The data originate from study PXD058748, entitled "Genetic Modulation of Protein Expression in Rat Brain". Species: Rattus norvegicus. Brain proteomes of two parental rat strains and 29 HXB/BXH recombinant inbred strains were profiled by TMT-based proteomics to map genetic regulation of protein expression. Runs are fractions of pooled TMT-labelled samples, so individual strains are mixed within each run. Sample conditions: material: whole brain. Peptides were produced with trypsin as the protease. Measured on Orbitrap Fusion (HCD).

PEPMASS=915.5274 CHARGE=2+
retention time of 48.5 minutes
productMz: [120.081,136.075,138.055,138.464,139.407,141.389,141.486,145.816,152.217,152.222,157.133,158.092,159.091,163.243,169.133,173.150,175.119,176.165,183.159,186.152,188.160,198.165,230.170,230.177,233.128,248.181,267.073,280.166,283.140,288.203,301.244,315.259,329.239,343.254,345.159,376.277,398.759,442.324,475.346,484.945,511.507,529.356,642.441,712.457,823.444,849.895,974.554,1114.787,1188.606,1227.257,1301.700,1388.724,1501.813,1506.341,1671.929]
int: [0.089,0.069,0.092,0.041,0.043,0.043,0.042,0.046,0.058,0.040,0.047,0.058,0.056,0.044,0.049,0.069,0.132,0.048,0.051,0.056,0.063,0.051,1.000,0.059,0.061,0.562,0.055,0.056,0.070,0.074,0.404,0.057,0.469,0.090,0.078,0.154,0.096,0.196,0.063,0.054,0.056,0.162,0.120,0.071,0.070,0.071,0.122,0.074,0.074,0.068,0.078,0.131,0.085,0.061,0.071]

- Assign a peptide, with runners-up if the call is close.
  1) (+229.16)-VISLTAC(+57.02)LVNQNLR (prob. 99%)

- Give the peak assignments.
  * 175.12 = y1
* 288.20 = y2
* 1188.61 = y10
* 1301.70 = y11
* 1388.72 = y12
* 1501.81 = y13
* 329.24 = b1
* 442.32 = b2
* 529.36 = b3
* 642.44 = b4
* 974.55 = b7
* 158.09 = y1-NH3
* 301.24 = a1
* 345.16 = int(AC(+57.02)L)
* 230.17 = intact tag

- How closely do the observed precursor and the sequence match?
  The calculated value is m/z 915.5271, and the resulting error is +0.4 ppm.

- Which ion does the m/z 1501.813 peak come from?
  m/z 1501.813 = y13; the last 13 residues (ISLTACLVNQNLR), charge 1+.

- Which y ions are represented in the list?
  y1, y2, y10, y11, y12 and y13.

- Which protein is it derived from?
  Thy-1 membrane glycoprotein (Thy1, P01830), residues 22 to 35.